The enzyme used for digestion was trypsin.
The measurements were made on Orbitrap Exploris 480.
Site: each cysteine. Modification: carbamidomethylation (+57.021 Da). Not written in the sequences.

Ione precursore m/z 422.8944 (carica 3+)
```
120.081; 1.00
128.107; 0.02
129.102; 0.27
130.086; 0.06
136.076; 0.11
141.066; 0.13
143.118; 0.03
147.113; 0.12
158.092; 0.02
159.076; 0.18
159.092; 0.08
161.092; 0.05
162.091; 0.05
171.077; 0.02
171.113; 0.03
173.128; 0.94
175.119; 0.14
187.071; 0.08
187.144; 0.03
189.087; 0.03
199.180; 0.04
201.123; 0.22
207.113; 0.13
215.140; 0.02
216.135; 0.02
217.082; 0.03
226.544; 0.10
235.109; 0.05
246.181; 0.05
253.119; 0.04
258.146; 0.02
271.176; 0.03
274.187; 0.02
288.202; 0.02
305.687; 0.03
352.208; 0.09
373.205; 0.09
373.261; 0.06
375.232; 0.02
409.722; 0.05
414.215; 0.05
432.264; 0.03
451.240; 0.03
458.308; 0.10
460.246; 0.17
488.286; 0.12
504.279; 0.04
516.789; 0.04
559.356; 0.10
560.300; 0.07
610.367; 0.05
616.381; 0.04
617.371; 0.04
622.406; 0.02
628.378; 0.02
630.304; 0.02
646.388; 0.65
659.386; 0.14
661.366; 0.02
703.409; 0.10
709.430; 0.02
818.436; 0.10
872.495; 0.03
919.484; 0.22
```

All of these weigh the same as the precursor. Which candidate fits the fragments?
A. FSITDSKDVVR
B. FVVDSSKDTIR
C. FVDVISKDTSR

A, sequence FSITDSKDVVR. Match counts for b and y ions: 13 for A, 4 for B and 3 for C.

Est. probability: 99%
Labelled peaks: 120.081: immonium F | 158.092: y1-NH3 | 175.119: y1 | 207.113: a2 | 235.109: b2 | 274.187: y2 | 352.208: y6++ | 409.722: y7++ | 451.240: y8-H2O++ | 460.246: y8++ | 488.286: y4 | 516.789: y9++ | 560.300: y10++ | 616.381: y5 | 703.409: y6 | 818.436: y7 | 919.484: y8